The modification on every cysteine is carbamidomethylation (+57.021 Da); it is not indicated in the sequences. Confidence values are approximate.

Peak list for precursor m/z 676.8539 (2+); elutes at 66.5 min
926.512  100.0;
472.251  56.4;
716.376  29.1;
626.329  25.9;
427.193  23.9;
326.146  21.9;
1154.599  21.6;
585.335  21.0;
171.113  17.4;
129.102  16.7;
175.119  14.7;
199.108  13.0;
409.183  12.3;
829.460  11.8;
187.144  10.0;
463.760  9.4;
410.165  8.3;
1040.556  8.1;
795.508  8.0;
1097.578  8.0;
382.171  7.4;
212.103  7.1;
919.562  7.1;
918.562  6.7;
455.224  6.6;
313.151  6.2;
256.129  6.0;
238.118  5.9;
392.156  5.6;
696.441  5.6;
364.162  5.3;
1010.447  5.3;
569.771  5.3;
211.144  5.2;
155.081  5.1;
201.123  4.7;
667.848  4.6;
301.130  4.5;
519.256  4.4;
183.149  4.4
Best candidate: TPGGNPLMIPAER
Reliability: almost certain, 99%
Formula: C58H97N17O18S | Calculated mass: 1351.6918 Da | Precursor error: +1.1 ppm | Bonds covered: 10 of 12 | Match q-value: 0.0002 | Neutral mass: 1351.693 Da | Order taken from the database: P10-E12
Fragment annotation:
926.512  100.0 [y8];
472.251  56.4 [y4];
716.376  29.1 [y6];
626.329  25.9 [y12^2+];
427.193  23.9 [b5];
326.146  21.9 [int. PGGN];
1154.599  21.6 [y11];
585.335  21.0 [y5];
171.113  17.4 [a2];
129.102  16.7 [n/a];
175.119  14.7 [y1];
199.108  13.0 [b2];
409.183  12.3 [b5-H2O];
829.460  11.8 [y7];
187.144  10.0 [n/a];
463.760  9.4 [y8^2+];
410.165  8.3 [b5-NH3];
1040.556  8.1 [y9];
795.508  8.0 [n/a];
1097.578  8.0 [y10];
382.171  7.4 [n/a];
212.103  7.1 [int. NP];
919.562  7.1 [n/a];
918.562  6.7 [n/a];
455.224  6.6 [y4-NH3];
313.151  6.2 [b4];
256.129  6.0 [b3];
238.118  5.9 [b3-H2O];
392.156  5.6 [n/a];
696.441  5.6 [n/a];
364.162  5.3 [n/a];
1010.447  5.3 [n/a];
569.771  5.3 [n/a];
211.144  5.2 [int. PL];
155.081  5.1 [int. PG];
201.123  4.7 [n/a];
667.848  4.6 [p-H2O^2+];
301.130  4.5 [n/a];
519.256  4.4 [n/a];
183.149  4.4 [int. PL-CO]

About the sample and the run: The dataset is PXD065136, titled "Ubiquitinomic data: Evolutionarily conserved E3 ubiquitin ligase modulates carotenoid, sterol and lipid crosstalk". Derived from Phaffia rhodozyma. Sample details: strain: CBS 6938; genotype: wild type; material: cells; time: 12 h culture; extract: K-ε-GG ubiquitin remnant peptide enrichment. The peptides come from proteins digested with trypsin. Precursors were fragmented using HCD; instrument: Q Exactive HF-X.